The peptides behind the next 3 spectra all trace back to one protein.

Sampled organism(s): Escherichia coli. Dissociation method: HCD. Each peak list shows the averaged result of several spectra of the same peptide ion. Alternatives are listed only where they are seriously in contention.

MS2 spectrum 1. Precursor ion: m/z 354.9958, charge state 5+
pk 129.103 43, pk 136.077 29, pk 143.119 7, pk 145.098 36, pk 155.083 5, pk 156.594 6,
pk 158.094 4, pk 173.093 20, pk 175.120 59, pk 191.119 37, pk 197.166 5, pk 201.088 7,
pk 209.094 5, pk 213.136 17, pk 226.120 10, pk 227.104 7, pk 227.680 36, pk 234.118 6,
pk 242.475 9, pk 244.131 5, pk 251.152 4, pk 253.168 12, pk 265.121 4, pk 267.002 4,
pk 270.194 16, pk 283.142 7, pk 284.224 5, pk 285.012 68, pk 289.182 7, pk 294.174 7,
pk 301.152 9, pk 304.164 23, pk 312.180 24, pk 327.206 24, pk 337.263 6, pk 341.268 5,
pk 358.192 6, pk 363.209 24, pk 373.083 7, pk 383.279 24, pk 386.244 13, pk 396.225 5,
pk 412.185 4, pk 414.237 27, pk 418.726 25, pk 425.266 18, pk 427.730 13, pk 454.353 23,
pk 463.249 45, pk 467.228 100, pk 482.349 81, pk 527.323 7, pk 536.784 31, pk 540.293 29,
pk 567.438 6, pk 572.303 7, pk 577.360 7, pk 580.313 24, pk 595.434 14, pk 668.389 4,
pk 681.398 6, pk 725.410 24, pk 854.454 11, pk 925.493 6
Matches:
#1 DKGLLTAFAEGKDIHR (confidence 99%)
Annotated peaks:
pk 129.103 43 = unassigned, pk 136.077 29 = unassigned, pk 143.119 7 = unassigned, pk 145.098 36 = unassigned, pk 155.083 5 = unassigned, pk 156.594 6 = y2 2+,
pk 158.094 4 = y1-NH3, pk 173.093 20 = unassigned, pk 175.120 59 = y1, pk 191.119 37 = unassigned, pk 197.166 5 = unassigned, pk 201.088 7 = unassigned,
pk 209.094 5 = unassigned, pk 213.136 17 = y3 2+, pk 226.120 10 = b2-H2O, pk 227.104 7 = b2-NH3, pk 227.680 36 = unassigned, pk 234.118 6 = unassigned,
pk 242.475 9 = y6 3+, pk 244.131 5 = b2, pk 251.152 4 = unassigned, pk 253.168 12 = unassigned, pk 265.121 4 = unassigned, pk 267.002 4 = unassigned,
pk 270.194 16 = unassigned, pk 283.142 7 = b3-H2O, pk 284.224 5 = unassigned, pk 285.012 68 = unassigned, pk 289.182 7 = unassigned, pk 294.174 7 = y2-H2O,
pk 301.152 9 = b3, pk 304.164 23 = unassigned, pk 312.180 24 = y2, pk 327.206 24 = unassigned, pk 337.263 6 = unassigned, pk 341.268 5 = unassigned,
pk 358.192 6 = y9 3+, pk 363.209 24 = y6 2+, pk 373.083 7 = unassigned, pk 383.279 24 = unassigned, pk 386.244 13 = a4, pk 396.225 5 = b4-H2O,
pk 412.185 4 = unassigned, pk 414.237 27 = b4, pk 418.726 25 = y7-H2O 2+, pk 425.266 18 = y3, pk 427.730 13 = y7 2+, pk 454.353 23 = unassigned,
pk 463.249 45 = y8 2+, pk 467.228 100 = unassigned, pk 482.349 81 = unassigned, pk 527.323 7 = b5, pk 536.784 31 = y9 2+, pk 540.293 29 = y4,
pk 567.438 6 = unassigned, pk 572.303 7 = y10 2+, pk 577.360 7 = unassigned, pk 580.313 24 = unassigned, pk 595.434 14 = unassigned, pk 668.389 4 = y5,
pk 681.398 6 = b7-H2O, pk 725.410 24 = y6, pk 854.454 11 = y7, pk 925.493 6 = y8

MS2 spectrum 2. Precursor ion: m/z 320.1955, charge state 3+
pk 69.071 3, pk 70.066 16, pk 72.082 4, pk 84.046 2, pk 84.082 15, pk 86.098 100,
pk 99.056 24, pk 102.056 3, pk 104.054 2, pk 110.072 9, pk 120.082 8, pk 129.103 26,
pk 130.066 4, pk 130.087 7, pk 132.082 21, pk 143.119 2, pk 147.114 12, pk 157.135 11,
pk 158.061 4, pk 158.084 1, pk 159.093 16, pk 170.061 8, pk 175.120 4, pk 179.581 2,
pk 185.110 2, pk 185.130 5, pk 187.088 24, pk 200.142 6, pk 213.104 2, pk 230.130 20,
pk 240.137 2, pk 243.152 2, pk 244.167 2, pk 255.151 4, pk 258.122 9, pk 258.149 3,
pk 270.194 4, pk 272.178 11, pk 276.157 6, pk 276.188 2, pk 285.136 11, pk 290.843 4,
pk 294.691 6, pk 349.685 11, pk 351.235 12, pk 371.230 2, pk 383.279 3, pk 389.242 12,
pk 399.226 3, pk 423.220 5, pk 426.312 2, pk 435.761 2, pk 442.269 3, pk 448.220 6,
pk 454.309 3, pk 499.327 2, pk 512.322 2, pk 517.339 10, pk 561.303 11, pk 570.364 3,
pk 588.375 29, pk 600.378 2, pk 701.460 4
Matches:
#1 AWIAKLEK (confidence 99%)
Annotated peaks:
pk 69.071 3 = unassigned, pk 70.066 16 = unassigned, pk 72.082 4 = unassigned, pk 84.046 2 = immonium E-H2O, pk 84.082 15 = immonium K-NH3, pk 86.098 100 = immonium L/I,
pk 99.056 24 = unassigned, pk 102.056 3 = immonium E, pk 104.054 2 = unassigned, pk 110.072 9 = unassigned, pk 120.082 8 = unassigned, pk 129.103 26 = y1-H2O,
pk 130.066 4 = unassigned, pk 130.087 7 = y1-NH3, pk 132.082 21 = unassigned, pk 143.119 2 = unassigned, pk 147.114 12 = y1, pk 157.135 11 = internal IA-CO,
pk 158.061 4 = unassigned, pk 158.084 1 = unassigned, pk 159.093 16 = immonium W, pk 170.061 8 = unassigned, pk 175.120 4 = unassigned, pk 179.581 2 = unassigned,
pk 185.110 2 = unassigned, pk 185.130 5 = internal IA, pk 187.088 24 = unassigned, pk 200.142 6 = internal AK, pk 213.104 2 = unassigned, pk 230.130 20 = a2,
pk 240.137 2 = unassigned, pk 243.152 2 = unassigned, pk 244.167 2 = unassigned, pk 255.151 4 = unassigned, pk 258.122 9 = b2, pk 258.149 3 = y2-H2O,
pk 270.194 4 = unassigned, pk 272.178 11 = unassigned, pk 276.157 6 = y2, pk 276.188 2 = unassigned, pk 285.136 11 = unassigned, pk 290.843 4 = unassigned,
pk 294.691 6 = y5 2+, pk 349.685 11 = unassigned, pk 351.235 12 = y6 2+, pk 371.230 2 = y3-H2O, pk 383.279 3 = unassigned, pk 389.242 12 = y3,
pk 399.226 3 = unassigned, pk 423.220 5 = unassigned, pk 426.312 2 = internal IAKL, pk 435.761 2 = y7-NH3 2+, pk 442.269 3 = internal AKLE, pk 448.220 6 = unassigned,
pk 454.309 3 = unassigned, pk 499.327 2 = y4-H2O, pk 512.322 2 = unassigned, pk 517.339 10 = y4, pk 561.303 11 = unassigned, pk 570.364 3 = y5-H2O,
pk 588.375 29 = y5, pk 600.378 2 = unassigned, pk 701.460 4 = y6

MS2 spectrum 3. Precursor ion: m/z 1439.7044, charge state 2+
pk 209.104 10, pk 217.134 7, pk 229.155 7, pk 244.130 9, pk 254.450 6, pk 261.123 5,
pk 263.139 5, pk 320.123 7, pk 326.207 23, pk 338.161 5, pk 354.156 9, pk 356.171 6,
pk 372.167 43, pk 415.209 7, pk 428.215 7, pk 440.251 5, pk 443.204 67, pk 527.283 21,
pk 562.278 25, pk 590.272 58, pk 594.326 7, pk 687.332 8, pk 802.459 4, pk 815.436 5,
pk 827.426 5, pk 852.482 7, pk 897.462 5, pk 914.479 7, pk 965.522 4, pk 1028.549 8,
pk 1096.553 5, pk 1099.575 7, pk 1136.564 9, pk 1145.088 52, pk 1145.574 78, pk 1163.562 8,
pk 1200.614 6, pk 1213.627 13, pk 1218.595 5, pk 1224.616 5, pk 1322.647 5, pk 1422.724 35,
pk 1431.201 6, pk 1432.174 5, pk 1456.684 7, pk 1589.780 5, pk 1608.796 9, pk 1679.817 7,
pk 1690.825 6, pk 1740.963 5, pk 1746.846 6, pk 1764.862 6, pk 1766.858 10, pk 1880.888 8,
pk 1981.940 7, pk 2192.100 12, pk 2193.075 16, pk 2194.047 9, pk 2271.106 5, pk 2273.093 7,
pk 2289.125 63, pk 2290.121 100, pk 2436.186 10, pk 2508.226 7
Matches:
#1 AYHAFPPLTNSAGEPTGAMYGVLNMLR (confidence 99%)
Annotated peaks:
pk 209.104 10 = internal HA, pk 217.134 7 = unassigned, pk 229.155 7 = unassigned, pk 244.130 9 = unassigned, pk 254.450 6 = unassigned, pk 261.123 5 = unassigned,
pk 263.139 5 = unassigned, pk 320.123 7 = unassigned, pk 326.207 23 = unassigned, pk 338.161 5 = unassigned, pk 354.156 9 = b3-H2O, pk 356.171 6 = internal HAF,
pk 372.167 43 = b3, pk 415.209 7 = a4, pk 428.215 7 = unassigned, pk 440.251 5 = unassigned, pk 443.204 67 = b4, pk 527.283 21 = unassigned,
pk 562.278 25 = a5, pk 590.272 58 = b5, pk 594.326 7 = unassigned, pk 687.332 8 = b6, pk 802.459 4 = y7, pk 815.436 5 = unassigned,
pk 827.426 5 = unassigned, pk 852.482 7 = unassigned, pk 897.462 5 = b8, pk 914.479 7 = unassigned, pk 965.522 4 = y8, pk 1028.549 8 = unassigned,
pk 1096.553 5 = y9, pk 1099.575 7 = unassigned, pk 1136.564 9 = y22-NH3 2+, pk 1145.088 52 = y22 2+, pk 1145.574 78 = y22 2+ iso1, pk 1163.562 8 = unassigned,
pk 1200.614 6 = unassigned, pk 1213.627 13 = unassigned, pk 1218.595 5 = y23 2+, pk 1224.616 5 = y11, pk 1322.647 5 = y25 2+, pk 1422.724 35 = y13,
pk 1431.201 6 = precursor-NH3 2+, pk 1432.174 5 = unassigned, pk 1456.684 7 = b14, pk 1589.780 5 = unassigned, pk 1608.796 9 = y15, pk 1679.817 7 = y16,
pk 1690.825 6 = unassigned, pk 1740.963 5 = unassigned, pk 1746.846 6 = unassigned, pk 1764.862 6 = b18-H2O, pk 1766.858 10 = y17, pk 1880.888 8 = y18,
pk 1981.940 7 = y19, pk 2192.100 12 = y21, pk 2193.075 16 = y21 iso1, pk 2194.047 9 = y21 iso2, pk 2271.106 5 = y22-H2O, pk 2273.093 7 = unassigned,
pk 2289.125 63 = y22, pk 2290.121 100 = y22 iso1, pk 2436.186 10 = y23, pk 2508.226 7 = unassigned

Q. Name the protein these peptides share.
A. DNA polymerase I (polA, P00582).

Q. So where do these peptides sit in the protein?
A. AYHAFPPLTNSAGEPTGAMYGVLNMLR (21-47), AWIAKLEK (341-348), DKGLLTAFAEGKDIHR (720-735).

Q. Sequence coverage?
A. 5%, that is 51 of 928 residues.